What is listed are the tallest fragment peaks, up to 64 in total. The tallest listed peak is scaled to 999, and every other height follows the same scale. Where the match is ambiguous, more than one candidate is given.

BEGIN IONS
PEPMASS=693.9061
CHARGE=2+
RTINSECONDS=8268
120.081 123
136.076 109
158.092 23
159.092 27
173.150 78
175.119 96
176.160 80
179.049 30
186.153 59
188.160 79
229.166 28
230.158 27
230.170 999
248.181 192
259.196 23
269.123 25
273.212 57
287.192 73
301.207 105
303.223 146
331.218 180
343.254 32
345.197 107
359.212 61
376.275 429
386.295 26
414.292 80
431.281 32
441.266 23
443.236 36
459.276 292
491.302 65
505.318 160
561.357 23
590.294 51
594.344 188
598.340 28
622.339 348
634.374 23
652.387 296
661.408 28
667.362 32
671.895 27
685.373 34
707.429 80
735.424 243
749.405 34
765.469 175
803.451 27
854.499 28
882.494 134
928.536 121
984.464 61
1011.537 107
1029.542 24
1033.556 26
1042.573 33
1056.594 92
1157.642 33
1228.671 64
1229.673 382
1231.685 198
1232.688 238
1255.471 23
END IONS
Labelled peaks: 376.275 (y1); 505.318 (y2); 652.387 (y3); 765.469 (y4); 928.536 (y5); 1056.594 (y6); 331.218 (b1); 459.276 (b2); 622.339 (b3); 735.424 (b4); 882.494 (b5); 1011.537 (b6); 634.374 (y3-H2O); 441.266 (b2-H2O); 303.223 (a1); 431.281 (a2); 594.344 (a3); 707.429 (a4); 854.499 (a5); 120.081 (Imm-F); 136.076 (Imm-Y); 230.170 (intact tag)
Peptide call: [TMT6plex]-TQYLFEK[TMT6plex] (99%)
Mods: a TMT 6/10/11-plex tag on the N-terminus and a TMT 6/10/11-plex tag on K7 | Molecular formula: C60[13C]8H105N11[15N]2O17 | Calculated mass: 1385.7960 Da | Backbone bonds with an ion: 6 of 6 | Source protein: Heparan-sulfate 6-O-sulfotransferase 2 (HS6ST2, Q96MM7) | Protein positions: 440-446 | Protein's organism: Homo sapiens | Precursor neutral mass: 1385.798 Da | Residues whose order the peaks leave open: none

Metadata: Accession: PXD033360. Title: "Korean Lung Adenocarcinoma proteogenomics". The origin of the sample is Homo sapiens. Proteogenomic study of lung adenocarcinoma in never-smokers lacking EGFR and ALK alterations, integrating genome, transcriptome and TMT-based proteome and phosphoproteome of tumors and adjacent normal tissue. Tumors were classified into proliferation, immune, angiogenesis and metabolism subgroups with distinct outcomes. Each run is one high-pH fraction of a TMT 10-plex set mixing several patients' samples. The sample was digested using trypsin. Instrument and fragmentation method: Q Exactive, HCD.